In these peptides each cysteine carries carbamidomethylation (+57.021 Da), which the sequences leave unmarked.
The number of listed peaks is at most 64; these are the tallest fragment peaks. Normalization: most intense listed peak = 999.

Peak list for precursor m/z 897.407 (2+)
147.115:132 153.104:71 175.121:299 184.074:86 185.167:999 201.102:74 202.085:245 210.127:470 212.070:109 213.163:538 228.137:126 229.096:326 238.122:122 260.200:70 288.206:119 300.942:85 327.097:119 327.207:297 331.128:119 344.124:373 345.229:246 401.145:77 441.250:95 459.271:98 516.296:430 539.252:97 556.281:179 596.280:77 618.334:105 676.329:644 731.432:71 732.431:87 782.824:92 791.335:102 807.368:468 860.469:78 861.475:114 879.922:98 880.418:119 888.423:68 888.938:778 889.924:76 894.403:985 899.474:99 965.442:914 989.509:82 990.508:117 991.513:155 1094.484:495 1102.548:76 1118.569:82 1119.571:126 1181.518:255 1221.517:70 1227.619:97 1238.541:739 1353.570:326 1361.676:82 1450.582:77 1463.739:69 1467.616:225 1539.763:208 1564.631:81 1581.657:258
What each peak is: 175.121 [y1], 288.206 [y2], 345.229 [y3], 459.271 [y4], 516.296 [y5], 676.329 [y6], 807.368 [y7], 894.403 [y8], 965.442 [y9], 1094.484 [y10], 1181.518 [y11], 1238.541 [y12], 1353.570 [y13], 1467.616 [y14], 1581.657 [y15], 791.335 [y15++], 213.163 [b2], 327.207 [b3], 441.250 [b4], 556.281 [b5], 1221.517 [y12-NH3], 1450.582 [y14-NH3], 1564.631 [y15-NH3], 782.824 [y15-NH3++], 539.252 [b5-NH3], 596.280 [b6-NH3], 185.167 [a2], 201.102 [internal-NN-CO], 228.137 [internal-IN], 229.096 [internal-NN], 344.124 [internal-NND], 401.145 [internal-NNDG]
Best match: VINNDGSEASMCGNGLR [fairly high]
Molecular formula: C69H116N24O28S2
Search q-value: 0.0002
From protein: Diaminopimelate epimerase (dapF, A0AAW9K2Y6)
Location: 72-88
Residues whose order the peaks leave open: V1-I2

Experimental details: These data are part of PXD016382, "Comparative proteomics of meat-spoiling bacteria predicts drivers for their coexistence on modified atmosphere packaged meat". Conditions of this sample: material: bacterial cells; medium: meat simulation medium; time: exponential growth phase. The peptides result from digestion with trypsin. The peptide ions were fragmented by HCD; the mass spectrometer was Q Exactive HF-X.